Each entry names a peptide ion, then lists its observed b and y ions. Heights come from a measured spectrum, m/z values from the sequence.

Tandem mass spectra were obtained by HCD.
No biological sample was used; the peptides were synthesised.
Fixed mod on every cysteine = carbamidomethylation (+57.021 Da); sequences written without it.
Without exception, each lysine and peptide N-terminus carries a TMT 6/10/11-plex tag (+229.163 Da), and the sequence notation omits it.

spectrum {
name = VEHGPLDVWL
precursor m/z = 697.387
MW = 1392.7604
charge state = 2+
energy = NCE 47
                m/z  relative abundance               label
===========================================================
            318.181                   4                  y2
            329.239                  31                  b1
            375.211                  23                b5^2
            431.753                   6                b6^2
            458.281                 100                  b2
            489.266                  28                b7^2
            595.340                  35                  b3
            652.362                  56                  b4
            749.414                   1                  b5
            862.498                   1                  b6
            977.525                   7                  b7
}

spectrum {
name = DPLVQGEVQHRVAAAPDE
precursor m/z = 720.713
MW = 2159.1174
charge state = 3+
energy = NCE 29
                m/z  relative abundance               label
===========================================================
            148.060                   6                  y1
            263.087                  17                  y2
            345.197                  35                  b1
            360.140                 100                  y3
            431.177                  14                  y4
            442.250                   6                  b2
            483.244                   2                y9^2
            555.334                  37                  b3
            596.807                   2               y11^2
            654.402                  36                  b4
            666.859                   3               b10^2
            689.839                   2               y13^2
            744.910                  14               b11^2
            782.461                   9                  b5
            794.444                   8               b12^2
            828.421                   7                  y8
            829.962                  23               b13^2
            839.482                   5                  b6
            865.481                  60               b14^2
            901.000                  87               b15^2
            965.480                  11                  y9
            968.525                  12                  b7
           1007.039                   5               b17^2
           1067.593                   4                  b8
           1093.538                   6                 y10
           1192.607                   4                 y11
           1195.652                   3                  b9
           1378.671                   4                 y13
}

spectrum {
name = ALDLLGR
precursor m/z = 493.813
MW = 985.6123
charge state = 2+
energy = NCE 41
                m/z  relative abundance               label
===========================================================
            175.119                  32                  y1
            232.140                   7                  y2
            301.207                  17                  b1
            345.224                   5                  y3
            414.291                   9                  b2
            458.309                  54                  y4
            529.318                 100                  b3
            573.336                   5                  y5
            642.402                  36                  b4
            686.420                   6                  y6
            755.486                   6                  b5
}

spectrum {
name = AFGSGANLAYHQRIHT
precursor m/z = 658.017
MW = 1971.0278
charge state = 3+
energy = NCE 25
                m/z  relative abundance               label
===========================================================
            257.124                  52                  y2
            301.207                  26                  b1
            370.208                   7                  y3
            396.217                  74                y6^2
            448.276                  11                  b2
            477.749                  57                y7^2
            505.297                  17                  b3
            513.267                  39                y8^2
            526.310                  33                  y4
            569.809                  15                y9^2
            592.329                  28                  b4
            626.831                  22               y10^2
            649.351                 100                  b5
            654.368                  91                  y5
            659.841                  22               b11^2
}

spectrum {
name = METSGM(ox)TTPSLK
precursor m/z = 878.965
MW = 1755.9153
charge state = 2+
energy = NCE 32
                m/z  relative abundance               label
===========================================================
            361.211                  22                  b1
            376.276                  61                  y1
            489.360                  17                  y2
            490.253                  42                  b2
            576.392                   6                  y3
            591.301                  20                  b3
            673.445                 100                  y4
            678.333                  16                  b4
            735.354                  13                  b5
            774.492                  42                  y5
            875.540                  20                  y6
            983.438                   7                  b7
           1079.597                   5                  y8
           1084.485                  16                  b8
           1166.629                   5                  y9
           1267.677                   7                 y10
           1381.654                   5                 b11
}

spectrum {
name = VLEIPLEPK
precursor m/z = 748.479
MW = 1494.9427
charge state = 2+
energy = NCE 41
                m/z  relative abundance               label
===========================================================
            329.239                  52                  b1
            376.276                  15                  y1
            442.323                  30                  b2
            473.328                 100                  y2
            571.365                  86                  b3
            584.363                   8                y8^2
            602.371                   8                  y3
            684.449                  20                  b4
            715.455                   2                  y4
            781.502                   2                  b5
            812.508                  23                  y5
            894.586                   3                  b6
            925.592                   2                  y6
           1023.629                   3                  b7
           1167.719                   1                  y8
}

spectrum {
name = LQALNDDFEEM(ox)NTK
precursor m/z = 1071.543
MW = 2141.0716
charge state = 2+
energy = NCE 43
                m/z  relative abundance               label
===========================================================
            343.254                  81                  b1
            376.276                  41                  y1
            471.313                 100                  b2
            477.323                  22                  y2
            542.350                  59                  b3
            591.366                  16                  y3
            655.434                  19                  b4
            769.477                   8                  b5
            884.504                  13                  b6
            999.531                  22                  b7
           1146.599                   4                  b8
           1275.642                   4                  b9
           1404.684                   2                 b10
}

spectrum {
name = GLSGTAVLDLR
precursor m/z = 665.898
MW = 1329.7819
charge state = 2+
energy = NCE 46
                m/z  relative abundance               label
===========================================================
            175.119                  49                  y1
            287.192                  20                  b1
            288.203                 100                  y2
            400.276                  10                  b2
            403.230                   2                  y3
            487.308                   8                  b3
            544.329                   9                  b4
            645.377                  23                  b5
            686.420                   1                  y6
            716.414                  24                  b6
            815.482                   6                  b7
            931.521                   1                  y9
           1043.593                   2                  b9
           1044.605                   1                 y10
}

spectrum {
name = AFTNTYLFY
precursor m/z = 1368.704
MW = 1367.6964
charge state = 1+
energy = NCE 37
                m/z  relative abundance               label
===========================================================
            301.207                  90                  b1
            329.150                   2                  y2
            448.276                  70                  b2
            549.323                  48                  b3
            663.366                 100                  b4
            764.414                  97                  b5
            927.477                  60                  b6
           1040.561                  18                  b7
           1187.630                   2                  b8
}

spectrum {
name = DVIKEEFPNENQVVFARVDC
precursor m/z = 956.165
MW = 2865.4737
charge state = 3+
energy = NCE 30
                m/z  relative abundance               label
===========================================================
            345.197                  23                  b1
            444.266                   8                  b2
            457.807                  15                b4^2
            522.329                  31                b5^2
            557.350                   8                  b3
            586.850                 100                b6^2
            620.282                   8                  y5
            660.384                  92                b7^2
            708.911                   8                b8^2
            765.932                  15                b9^2
            767.350                  23                  y6
            774.367                  15               y13^2
            830.453                  23               b10^2
            866.419                  31                  y7
            887.475                  23               b11^2
            951.504                  38               b12^2
            965.487                  15                  y8
           1001.038                  15               b13^2
           1050.573                   8               b14^2
           1207.589                   8                 y10
           1319.761                   8                  b7
           1547.727                  15                 y13
}

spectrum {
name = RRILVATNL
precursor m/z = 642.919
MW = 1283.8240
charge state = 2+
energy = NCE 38
                m/z  relative abundance               label
===========================================================
            132.102                   6                  y1
            246.145                  28                  y2
            347.193                  10                  y3
            384.774                  22                b4^2
            386.271                  14                  b1
            418.230                   5                  y4
            434.308                  25                b5^2
            469.827                  24                b6^2
            520.351                  33                b7^2
            542.372                  19                  b2
            577.372                 100                b8^2
            899.567                  15                  y8
}

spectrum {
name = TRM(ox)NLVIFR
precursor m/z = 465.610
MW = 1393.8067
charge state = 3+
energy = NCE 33
                m/z  relative abundance               label
===========================================================
            175.119                  60                  y1
            218.139                   4                y3^2
            244.163                  23                b2^2
            317.681                   3                b3^2
            322.187                  21                  y2
            331.218                   5                  b1
            374.702                   6                b4^2
            431.244                   7                b5^2
            435.271                 100                  y3
            480.779                  25                b6^2
            534.340                  61                  y4
            537.321                  20                b7^2
            610.855                   8                b8^2
            647.424                  13                  y5
            761.467                  15                  y6
}

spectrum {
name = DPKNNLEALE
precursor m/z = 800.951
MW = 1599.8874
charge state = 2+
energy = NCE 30
                m/z  relative abundance               label
===========================================================
            148.060                   3                  y1
            261.145                   5                  y2
            345.197                  59                  b1
            514.300                  20                b5^2
            570.843                  24                b6^2
            635.364                 100                b7^2
            670.882                  94                b8^2
            727.424                  54                b9^2
           1027.594                   1                  b5
           1256.705                  14                  y9
           1269.720                   1                  b7
}

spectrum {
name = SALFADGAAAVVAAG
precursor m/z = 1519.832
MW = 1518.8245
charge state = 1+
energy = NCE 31
                m/z  relative abundance               label
===========================================================
            317.202                   7                  b1
            388.239                  20                  b2
            501.323                  33                  b3
            648.392                  45                  b4
            719.429                  27                  b5
            834.456                 100                  b6
            891.477                  22                  b7
            962.514                  55                  b8
           1033.552                  66                  b9
           1104.589                  92                 b10
           1203.657                  60                 b11
           1302.725                  37                 b12
           1373.763                  21                 b13
           1444.800                   6                 b14
}